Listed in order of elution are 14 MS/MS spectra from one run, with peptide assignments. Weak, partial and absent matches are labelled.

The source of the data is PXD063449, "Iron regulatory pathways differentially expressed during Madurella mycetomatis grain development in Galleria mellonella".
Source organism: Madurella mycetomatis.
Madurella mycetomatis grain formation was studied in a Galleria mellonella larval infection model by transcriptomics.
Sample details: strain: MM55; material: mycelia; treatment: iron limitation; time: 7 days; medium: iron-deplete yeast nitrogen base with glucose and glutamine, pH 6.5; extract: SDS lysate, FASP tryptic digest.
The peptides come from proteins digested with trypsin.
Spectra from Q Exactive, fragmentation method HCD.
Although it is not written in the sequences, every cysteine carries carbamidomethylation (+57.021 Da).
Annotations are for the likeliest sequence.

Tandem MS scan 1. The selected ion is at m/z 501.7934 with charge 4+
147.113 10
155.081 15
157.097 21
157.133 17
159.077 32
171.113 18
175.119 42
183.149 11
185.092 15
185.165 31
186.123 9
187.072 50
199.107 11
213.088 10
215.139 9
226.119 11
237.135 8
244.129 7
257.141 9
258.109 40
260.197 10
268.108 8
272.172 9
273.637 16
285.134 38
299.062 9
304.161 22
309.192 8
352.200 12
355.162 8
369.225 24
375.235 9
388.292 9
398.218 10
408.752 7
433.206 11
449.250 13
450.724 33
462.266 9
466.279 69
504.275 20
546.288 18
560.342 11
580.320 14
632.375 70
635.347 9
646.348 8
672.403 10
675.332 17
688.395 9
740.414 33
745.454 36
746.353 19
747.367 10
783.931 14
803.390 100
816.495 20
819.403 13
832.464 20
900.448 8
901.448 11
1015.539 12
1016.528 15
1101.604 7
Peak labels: 175.119: y1 +R | 272.172: y2 +P | 369.225: y3 +P | 466.279: y4 +P | 580.320: y5 +N | 1016.528: y9 | 635.347: y11²⁺ +PR | 740.414: y13²⁺ +PL | 783.931: y14²⁺ +S | 832.464: y15²⁺ +P | 352.200: y3-NH3 | 449.250: y4-NH3 | 185.165: a2
Interpretation: VIKPSPLPRPTTHNPPPR
Certainty: confident
Modified residues: none
From protein: ATP citrate synthase (MMYC01_202378, A0A175W915)
Position in protein: 24-41
Taxon: Madurella mycetomatis
Order not shown by the fragments: V1-K3, P6-L7, P8-R9, P10-H13

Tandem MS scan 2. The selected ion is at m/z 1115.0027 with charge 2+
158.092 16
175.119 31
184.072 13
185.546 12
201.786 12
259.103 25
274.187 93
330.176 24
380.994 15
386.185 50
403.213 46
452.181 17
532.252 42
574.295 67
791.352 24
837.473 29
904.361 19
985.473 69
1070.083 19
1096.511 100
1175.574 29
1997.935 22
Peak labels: 175.119: y1 +R | 274.187: y2 +V | 574.295: y6 | 1175.574: y12 | 259.103: b4 | 158.092: y1-NH3 | 184.072: b3-H2O
Interpretation: SGGGVQSGDSGYGTQVTDAGGDVR via the M+2 peak
Certainty: tentative

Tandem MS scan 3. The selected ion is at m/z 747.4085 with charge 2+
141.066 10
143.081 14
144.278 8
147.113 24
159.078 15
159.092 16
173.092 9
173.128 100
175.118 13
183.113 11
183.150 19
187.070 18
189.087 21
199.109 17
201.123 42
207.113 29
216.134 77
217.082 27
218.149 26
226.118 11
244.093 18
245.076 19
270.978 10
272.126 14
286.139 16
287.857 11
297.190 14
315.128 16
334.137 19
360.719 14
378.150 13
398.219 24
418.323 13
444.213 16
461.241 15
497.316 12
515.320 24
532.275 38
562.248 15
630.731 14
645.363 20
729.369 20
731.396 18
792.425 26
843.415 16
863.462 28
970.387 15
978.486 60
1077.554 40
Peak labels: 147.113: y1 +K | 218.149: y2 +A | 461.241: y4 +NE | 532.275: y5 +A | 645.363: y6 +L | 792.425: y7 +F | 863.462: y8 +A | 978.486: y9 +D | 1077.554: y10 +V | 201.123: b2 +TV | 515.320: b5 +SKV | 444.213: y4-NH3 | 183.113: b2-H2O | 497.316: b5-H2O | 173.128: a2 | 159.078: int(DA-CO) | 187.070: int(DA) | 216.134: int(SK) | 244.093: int(NE) | 286.139: int(VDA) | 315.128: int(ANE) | 334.137: int(DAF)
Interpretation: TVSKVDAFLANEAK via the M+1 peak
Certainty: confident
Modified residues: none
From protein: 6-phosphogluconate dehydrogenase, decarboxylating (MMYC01_202866, A0A175W9A6)
Position in protein: 64-77
Taxon: Madurella mycetomatis
Order not shown by the fragments: T1-V2, S3-K4, N11-E12

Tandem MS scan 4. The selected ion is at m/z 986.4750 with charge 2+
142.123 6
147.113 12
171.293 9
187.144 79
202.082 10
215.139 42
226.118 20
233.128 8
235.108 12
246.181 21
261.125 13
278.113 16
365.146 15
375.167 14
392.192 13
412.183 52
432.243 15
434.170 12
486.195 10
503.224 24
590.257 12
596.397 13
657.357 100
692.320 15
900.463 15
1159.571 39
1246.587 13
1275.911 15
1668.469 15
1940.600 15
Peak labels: 147.113: y1 +K | 246.181: y2 +V | 432.243: y4 +AD | 657.357: y6 +PQ | 1159.571: y10 | 215.139: b2 +TI | 187.144: a2 | 202.082: int(SN) | 226.118: int(QP) | 233.128: int(PY-CO) | 235.108: int(FS) | 261.125: int(PY) | 278.113: int(NY) | 365.146: int(SNY) | 375.167: int(PYN) | 412.183: int(PQAD) | 503.224: int(PYNQ)
Interpretation: TIFSNYSPYNQPQADVK
Certainty: fairly confident
Modified residues: none
From protein: Ferredoxin--NADP reductase (MMYC01_205425, A0A175W331)
Position in protein: 327-343
Taxon: Madurella mycetomatis
Order not shown by the fragments: T1-I2, F3-S7, P8-Q11, P12-Q13, A14-D15

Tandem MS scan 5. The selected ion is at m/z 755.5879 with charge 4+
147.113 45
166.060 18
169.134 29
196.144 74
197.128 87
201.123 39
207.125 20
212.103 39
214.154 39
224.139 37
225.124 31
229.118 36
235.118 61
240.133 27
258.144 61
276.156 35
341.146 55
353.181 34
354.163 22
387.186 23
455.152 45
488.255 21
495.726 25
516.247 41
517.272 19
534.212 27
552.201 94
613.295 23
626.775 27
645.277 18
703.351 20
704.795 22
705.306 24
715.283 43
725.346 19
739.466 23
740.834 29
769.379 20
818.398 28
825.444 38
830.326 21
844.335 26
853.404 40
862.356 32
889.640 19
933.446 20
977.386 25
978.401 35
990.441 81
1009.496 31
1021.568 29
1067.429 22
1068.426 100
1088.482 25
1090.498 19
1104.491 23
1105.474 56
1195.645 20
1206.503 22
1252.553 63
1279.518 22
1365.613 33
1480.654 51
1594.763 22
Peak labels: 147.113: y1 +K | 276.156: y2 +E | 818.398: y6 | 990.441: y8 +GD | 495.726: y8²⁺ | 1105.474: y9 +D | 1252.553: y10 +F | 626.775: y10²⁺ | 1365.613: y11 +L | 1480.654: y12 +D | 740.834: y12²⁺ | 258.144: y2-H2O | 387.186: y3-H2O | 645.277: y5-NH3 | 224.139: b2-H2O | 225.124: b2-NH3 | 353.181: b3-H2O | 354.163: b3-NH3 | 516.247: b4-H2O | 613.295: b5-H2O | 1067.429: b9-H2O | 1068.426: b9-NH3 | 1279.518: b11-NH3 | 704.795: b12-NH3²⁺ | 214.154: a2 | 201.123: int(ID-CO) | 207.125: int(PH-CO) | 212.103: int(PN) | 229.118: int(ID) | 235.118: int(PH) | 341.146: int(PNE) | 455.152: int(HSDD) | 552.201: int(PHSDD)
Interpretation: QLEYPHSDDPNEIDLFDGDREQEEK via the M+1 peak
Certainty: fairly confident
Modified residues: none
From protein: mRNA transport regulator MTR10 (MMYC01_201537, A0A175WEN9)
Position in protein: 469-493
Taxon: Madurella mycetomatis
Order not shown by the fragments: Q1-I13, G18-D19, R20-E23

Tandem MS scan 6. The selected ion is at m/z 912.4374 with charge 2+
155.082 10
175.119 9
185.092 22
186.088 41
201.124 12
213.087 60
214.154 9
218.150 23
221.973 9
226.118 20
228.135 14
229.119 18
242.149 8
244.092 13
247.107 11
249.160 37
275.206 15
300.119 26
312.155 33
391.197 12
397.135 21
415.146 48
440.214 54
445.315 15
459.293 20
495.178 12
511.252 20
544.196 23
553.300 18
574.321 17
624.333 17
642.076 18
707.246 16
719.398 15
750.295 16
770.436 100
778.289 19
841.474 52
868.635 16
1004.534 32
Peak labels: 218.150: y2 +AK | 459.293: y4 +QI | 574.321: y5 +D | 770.436: y7 +PV | 841.474: y8 +A | 1004.534: y9 +Y | 201.124: y2-NH3 | 249.160: a2 | 300.119: int(PDS) | 312.155: int(PVD) | 415.146: int(PDSD) | 440.214: int(PVDQ) | 553.300: int(PVDQI) | 624.333: int(PVDQIA) | 707.246: int(PDSDEY)
Interpretation: YLPDSDEYAPVDQIAK
Certainty: fairly confident
Modified residues: none
From protein: Sulfate adenylyltransferase (MET3, A0A175WGJ7)
Position in protein: 335-350
Taxon: Madurella mycetomatis
Order not shown by the fragments: Y1-E7, P10-V11, Q13-I14, A15-K16

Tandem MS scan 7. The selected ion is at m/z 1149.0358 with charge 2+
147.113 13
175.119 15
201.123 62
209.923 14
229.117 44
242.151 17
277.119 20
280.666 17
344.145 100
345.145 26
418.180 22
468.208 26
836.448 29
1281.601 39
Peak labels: 147.113: y1 +K | 1281.601: y11 | 229.117: b2 +VE | 344.145: b3 +D | 201.123: a2 | 242.151: int(LQ) | 277.119: int(FE)
Interpretation: VEDLQESDVGTQCGLFEIEK via the M+1 peak
Certainty: tentative

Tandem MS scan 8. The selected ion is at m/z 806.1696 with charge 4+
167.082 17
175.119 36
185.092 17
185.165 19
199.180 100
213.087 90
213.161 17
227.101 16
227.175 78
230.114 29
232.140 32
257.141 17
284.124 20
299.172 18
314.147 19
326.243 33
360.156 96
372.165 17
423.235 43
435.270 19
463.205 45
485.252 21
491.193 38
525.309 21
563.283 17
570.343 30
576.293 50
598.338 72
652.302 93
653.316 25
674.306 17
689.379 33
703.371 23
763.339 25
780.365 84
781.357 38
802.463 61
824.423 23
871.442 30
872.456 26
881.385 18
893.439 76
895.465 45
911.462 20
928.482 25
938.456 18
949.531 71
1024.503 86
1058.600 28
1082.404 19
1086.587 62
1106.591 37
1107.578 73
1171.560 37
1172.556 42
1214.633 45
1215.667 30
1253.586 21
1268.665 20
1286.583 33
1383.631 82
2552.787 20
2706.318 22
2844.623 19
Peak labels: 175.119: y1 +R | 463.205: y3 +CQ | 576.293: y4 +L | 689.379: y5 +L | 802.463: y6 +L | 949.531: y7 +F | 1086.587: y8 +H | 1214.633: y9 +Q | 871.442: y14²⁺ | 227.175: b2 +IL | 435.270: b4 +AH | 598.338: b5 +Y | 824.423: b7 +PE | 895.465: b8 +A | 1024.503: b9 +E | 563.283: b10²⁺ +T | 199.180: a2 | 570.343: a5 | 299.172: int(INA) | 314.147: int(NAQ) | 372.165: int(AHY) | 485.252: int(LAHY)
Interpretation: ILAHYPEAETQLINAQDVQHFLLLCQR via the M+1 peak
Certainty: confident
Modified residues: only the fixed ones
From protein: Fatty acid synthase subunit beta (MMYC01_208574, A0A175W241)
Position in protein: 991-1017
Taxon: Madurella mycetomatis
Order not shown by the fragments: A3-H4, P6-E7, Q11-I13, N14-V18, C25-Q26

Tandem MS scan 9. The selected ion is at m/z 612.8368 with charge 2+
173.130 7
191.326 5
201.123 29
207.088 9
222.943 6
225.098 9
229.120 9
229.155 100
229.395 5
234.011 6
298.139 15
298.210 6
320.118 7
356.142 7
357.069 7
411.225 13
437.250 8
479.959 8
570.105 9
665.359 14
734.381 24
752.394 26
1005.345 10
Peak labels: 229.155: y2 +PL | 229.120: b2 +DL | 665.359: b6 | 752.394: b7 +S | 298.139: b3-H2O | 411.225: b4-H2O | 734.381: b7-H2O | 201.123: a2 | 207.088: int(HS-H2O) | 225.098: int(HS) | 437.250: int(SLVH)
Interpretation: DLSLVHSMIPL
Certainty: fairly confident
Modified residues: none
From protein: Glycine cleavage system P protein (MMYC01_201293, A0A175WEY8)
Position in protein: 619-629
Taxon: Madurella mycetomatis
Order not shown by the fragments: D1-L2, S3-H6, M8-I9, P10-L11

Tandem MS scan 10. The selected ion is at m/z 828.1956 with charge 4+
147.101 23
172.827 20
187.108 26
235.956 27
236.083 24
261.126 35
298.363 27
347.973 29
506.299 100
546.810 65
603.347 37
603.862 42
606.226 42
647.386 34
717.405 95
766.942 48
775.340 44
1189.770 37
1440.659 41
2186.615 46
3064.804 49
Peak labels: 506.299: y4 | 546.810: b10²⁺ | 603.347: b11²⁺ +L | 717.405: b13²⁺ +LD | 766.942: b14²⁺ +V
Interpretation: KSVLAHQTQVLLDVVVEDVTGEDVEVPYVK via the M+1 peak
Certainty: tentative

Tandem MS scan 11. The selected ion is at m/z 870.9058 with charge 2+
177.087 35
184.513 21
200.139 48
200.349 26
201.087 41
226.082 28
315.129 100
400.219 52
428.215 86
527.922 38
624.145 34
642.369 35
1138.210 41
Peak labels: 177.087: y2 +SA | 201.087: b2 +AE | 315.129: b3 +N | 428.215: b4 +I | 400.219: a4
Interpretation: AENIIVSDTFLDDMSA
Certainty: leaning

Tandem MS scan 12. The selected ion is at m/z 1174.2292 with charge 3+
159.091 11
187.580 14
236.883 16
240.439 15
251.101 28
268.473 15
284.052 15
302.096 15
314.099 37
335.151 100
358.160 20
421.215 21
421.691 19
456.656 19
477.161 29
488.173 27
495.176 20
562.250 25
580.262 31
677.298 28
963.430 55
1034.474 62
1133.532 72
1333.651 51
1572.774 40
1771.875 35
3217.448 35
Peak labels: 335.151: y2 +CR | 677.298: y6 | 963.430: y10 | 1034.474: y11 +A | 1133.532: y12 +V | 1333.651: y14 +SI | 1771.875: y18 | 358.160: b3 +IED | 251.101: int(SY) | 302.096: int(DDA) | 159.091: imm(W)
Interpretation: IEDSYIWDDAVIGDGVSITHSIVAGSAAVGADCR via the M+1 peak
Certainty: tentative

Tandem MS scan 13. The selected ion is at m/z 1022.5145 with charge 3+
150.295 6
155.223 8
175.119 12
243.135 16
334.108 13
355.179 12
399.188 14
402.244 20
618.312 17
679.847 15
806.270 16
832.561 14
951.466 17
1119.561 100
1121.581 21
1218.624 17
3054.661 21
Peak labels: 175.119: y1 +R | 402.244: y3 +VQ | 951.466: y7 | 1119.561: y9 +PA | 1218.624: y10 +V | 243.135: int(EI) | 334.108: int(SDM) | 355.179: int(PAW) | 399.188: int(PVSD)
Interpretation: QTTANEIKLPVSDMVMSVPAWFTDVQR via the M+2 peak
Certainty: tentative

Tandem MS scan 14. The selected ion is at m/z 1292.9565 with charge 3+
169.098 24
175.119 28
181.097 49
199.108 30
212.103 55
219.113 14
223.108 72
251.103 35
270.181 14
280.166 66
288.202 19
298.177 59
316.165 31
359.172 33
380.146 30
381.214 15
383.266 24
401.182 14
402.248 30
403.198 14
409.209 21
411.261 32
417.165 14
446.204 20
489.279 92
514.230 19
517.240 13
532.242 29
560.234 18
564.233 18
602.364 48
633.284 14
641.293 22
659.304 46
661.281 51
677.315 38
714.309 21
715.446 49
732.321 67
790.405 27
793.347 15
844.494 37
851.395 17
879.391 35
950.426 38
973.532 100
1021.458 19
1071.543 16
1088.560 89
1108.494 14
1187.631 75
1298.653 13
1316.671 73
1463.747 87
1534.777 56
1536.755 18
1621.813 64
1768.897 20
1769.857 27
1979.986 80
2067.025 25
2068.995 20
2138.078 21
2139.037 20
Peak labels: 175.119: y1 +R | 288.202: y2 +L | 402.248: y3 +N | 489.279: y4 +S | 602.364: y5 +L | 715.446: y6 +L | 844.494: y7 +E | 973.532: y8 +E | 1088.560: y9 +D | 1187.631: y10 +V | 1316.671: y11 +E | 1463.747: y12 +F | 1534.777: y13 +A | 1621.813: y14 +S | 1768.897: y15 +F | 1979.986: y17 +PN | 2067.025: y18 +S | 2138.078: y19 +A | 251.103: b2 +SY | 380.146: b3 +E | 677.315: b6 +PTV | 790.405: b7 +I | 1071.543: y9-NH3 | 1298.653: y11-H2O | 560.234: b5-H2O | 659.304: b6-H2O | 223.108: a2 | 169.098: int(PA) | 181.097: int(PT-H2O) | 199.108: int(PT) | 212.103: int(PN) | 219.113: int(AF) | 280.166: int(PTV-H2O) | 298.177: int(PTV) | 316.165: int(PAF) | 359.172: int(PNF) | 403.198: int(PAFS) | 411.261: int(PTVI) | 417.165: int(SEEA) | 446.204: int(SPNF) | 517.240: int(PNFSA) | 532.242: int(PAFSE) | 661.281: int(PAFSEE)
Interpretation: SYEPTVIPAFSEEAFAASPNFSAFEVDEELLSNLR
Certainty: confident
Modified residues: none
From protein: ATP synthase subunit gamma (MMYC01_200549, A0A175WGP4)
Position in protein: 195-229
Taxon: Madurella mycetomatis
Order not shown by the fragments: S1-Y2, P4-V6, P8-A16, P19-N20